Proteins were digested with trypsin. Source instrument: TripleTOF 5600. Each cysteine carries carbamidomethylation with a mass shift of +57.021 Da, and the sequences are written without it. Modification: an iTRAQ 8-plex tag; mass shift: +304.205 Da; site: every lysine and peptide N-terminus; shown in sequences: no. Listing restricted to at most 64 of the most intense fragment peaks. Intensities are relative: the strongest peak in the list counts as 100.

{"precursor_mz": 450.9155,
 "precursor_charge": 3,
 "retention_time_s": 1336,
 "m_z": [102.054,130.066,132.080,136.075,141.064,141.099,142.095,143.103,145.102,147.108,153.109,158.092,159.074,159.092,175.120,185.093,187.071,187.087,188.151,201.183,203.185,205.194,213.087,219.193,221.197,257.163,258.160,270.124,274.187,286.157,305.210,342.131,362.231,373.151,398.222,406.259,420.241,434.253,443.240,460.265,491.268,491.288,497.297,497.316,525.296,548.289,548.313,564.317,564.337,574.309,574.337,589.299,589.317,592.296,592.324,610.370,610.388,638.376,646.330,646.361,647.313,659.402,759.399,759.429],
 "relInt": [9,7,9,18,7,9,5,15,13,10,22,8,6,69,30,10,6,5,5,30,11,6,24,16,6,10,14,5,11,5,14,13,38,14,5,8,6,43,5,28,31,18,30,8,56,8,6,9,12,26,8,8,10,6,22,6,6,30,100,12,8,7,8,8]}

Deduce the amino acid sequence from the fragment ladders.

In neutral form, the 3+ precursor at m/z 450.9155 has a mass of 1349.725 Da.

The y ions, taken from the C-terminus, build up from water plus a proton (19.018):
y1 175.120: +156.102 = R
y2 274.187: +99.067 = V
y3 460.265: +186.078 = W
y4 589.317: +129.052 = E
y5 646.330: +57.013 = G
y6 759.429: +113.099 = L/I
Last y ion to MH+: 591.30 = a gap, left open

The b ladder begins at 1.007 (a proton) and is read from the N-terminus:
b1 434.253: +433.246 = E with the terminal +304.21
b2 491.268: +57.015 = G
b3 592.324: +101.056 = T

For the matched peptide, EGTIGEWVR, the calculated mass is 1349.725 Da. These steps cannot tell L from I.

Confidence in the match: 99%
Identified fragments: y1 at 175.120; y2 at 274.187; y3 at 460.265; y4 at 589.317; y5 at 646.330; y6 at 759.429; b1 at 434.253; b2 at 491.268; b3 at 592.324; y1-NH3 at 158.092; y2-NH3 at 257.163; y3-NH3 at 443.240; y4-H2O++ at 286.157; b3-H2O at 574.309; a1 at 406.259; a3 at 564.337; int GT-H2O at 141.064; int GT at 159.074; int GE at 187.071; int GEW at 373.151; imm. E at 102.054; imm. W at 159.092; whole tag at 305.210